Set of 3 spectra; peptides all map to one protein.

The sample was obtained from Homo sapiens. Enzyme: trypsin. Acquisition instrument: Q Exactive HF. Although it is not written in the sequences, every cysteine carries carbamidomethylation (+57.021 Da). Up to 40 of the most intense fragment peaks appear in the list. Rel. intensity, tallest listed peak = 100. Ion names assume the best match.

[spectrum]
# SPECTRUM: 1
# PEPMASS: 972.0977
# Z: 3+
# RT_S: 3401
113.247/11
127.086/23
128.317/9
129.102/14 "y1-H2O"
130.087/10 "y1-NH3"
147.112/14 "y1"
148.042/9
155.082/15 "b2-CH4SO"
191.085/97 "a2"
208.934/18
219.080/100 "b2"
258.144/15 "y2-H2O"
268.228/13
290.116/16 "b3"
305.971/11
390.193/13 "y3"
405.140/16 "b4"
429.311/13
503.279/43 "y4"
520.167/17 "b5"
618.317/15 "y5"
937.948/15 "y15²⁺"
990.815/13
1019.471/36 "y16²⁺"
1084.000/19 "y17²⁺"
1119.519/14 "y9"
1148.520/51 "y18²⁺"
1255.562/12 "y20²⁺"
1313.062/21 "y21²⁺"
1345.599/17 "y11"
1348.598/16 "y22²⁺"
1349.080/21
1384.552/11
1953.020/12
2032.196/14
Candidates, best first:
#1 M[Oxidation]AADDVEEYMIERPEPEFQDLNEK [99%]

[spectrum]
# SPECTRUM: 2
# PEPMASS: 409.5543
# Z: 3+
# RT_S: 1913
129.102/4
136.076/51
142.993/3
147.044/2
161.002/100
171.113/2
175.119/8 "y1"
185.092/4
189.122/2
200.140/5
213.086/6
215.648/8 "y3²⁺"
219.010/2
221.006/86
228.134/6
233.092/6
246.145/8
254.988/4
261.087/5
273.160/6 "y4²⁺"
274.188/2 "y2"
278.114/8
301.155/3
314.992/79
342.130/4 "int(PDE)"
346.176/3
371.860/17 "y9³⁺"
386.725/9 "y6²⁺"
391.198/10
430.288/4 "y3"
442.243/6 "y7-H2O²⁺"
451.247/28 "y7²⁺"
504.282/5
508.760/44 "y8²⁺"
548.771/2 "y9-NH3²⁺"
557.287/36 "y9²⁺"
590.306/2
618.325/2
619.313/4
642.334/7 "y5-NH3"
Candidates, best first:
#1 IPDEINDRVR [99%]

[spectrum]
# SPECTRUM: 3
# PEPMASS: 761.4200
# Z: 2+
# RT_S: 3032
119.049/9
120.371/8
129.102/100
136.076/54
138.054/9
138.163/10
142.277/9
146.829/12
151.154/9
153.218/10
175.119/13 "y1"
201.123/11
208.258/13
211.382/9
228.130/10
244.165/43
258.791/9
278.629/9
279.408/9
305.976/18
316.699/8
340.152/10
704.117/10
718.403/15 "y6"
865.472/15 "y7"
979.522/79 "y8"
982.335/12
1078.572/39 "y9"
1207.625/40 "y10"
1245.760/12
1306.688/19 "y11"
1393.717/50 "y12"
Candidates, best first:
#1 KSVEVNFTESLLR [99%]

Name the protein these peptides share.
Programmed cell death protein 10 (PDCD10, Q9BUL8).

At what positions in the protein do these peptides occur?
KSVEVNFTESLLR (70-82), MAADDVEEYMIERPEPEFQDLNEK (83-106), IPDEINDRVR (117-126).

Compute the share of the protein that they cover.
The coverage comes to 47 of 212 residues, or 22%.